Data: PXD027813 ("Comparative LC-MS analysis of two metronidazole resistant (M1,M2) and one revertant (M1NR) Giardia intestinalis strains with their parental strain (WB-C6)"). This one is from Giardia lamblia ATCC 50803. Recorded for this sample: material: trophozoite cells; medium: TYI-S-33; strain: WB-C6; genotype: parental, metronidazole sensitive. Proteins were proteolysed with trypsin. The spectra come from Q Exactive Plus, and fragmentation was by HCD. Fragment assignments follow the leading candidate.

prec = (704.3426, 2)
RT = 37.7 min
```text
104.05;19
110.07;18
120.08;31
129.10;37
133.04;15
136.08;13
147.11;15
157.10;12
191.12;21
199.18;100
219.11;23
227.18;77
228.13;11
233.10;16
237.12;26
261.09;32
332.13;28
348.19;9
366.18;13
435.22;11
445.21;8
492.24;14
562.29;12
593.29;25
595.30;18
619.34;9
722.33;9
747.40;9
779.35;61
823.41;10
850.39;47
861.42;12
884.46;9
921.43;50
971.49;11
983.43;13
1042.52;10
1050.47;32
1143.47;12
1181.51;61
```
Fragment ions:
199.18,a2
227.18,b2
1181.51,y12
779.35,y8
921.43,y10
850.39,y9
129.10,y1-18
1050.47,y11
261.09,int. ME
332.13,int. MEA
593.29,y6
104.05,Imm-M
233.10,int. ME-28
147.11,y1
492.24,y5
435.22,y4
348.19,y3
722.33,y7
445.21,int. IMEA
Leading candidate: LIMEAAGETGSSNK
Reliability: 0.99
Modified residues: none; Elemental formula: C57H98N16O23S; Calculated monoisotopic mass: 1406.6711 Da; Precursor error: -0.4 ppm; From protein: Ankyrin repeat protein 1 (GL50803_0024842, A8B3A0); Protein positions: 1701-1714; Taxon: Giardia intestinalis; Precursor neutral mass: 1406.671 Da; Residues the ladder does not order: S12-N13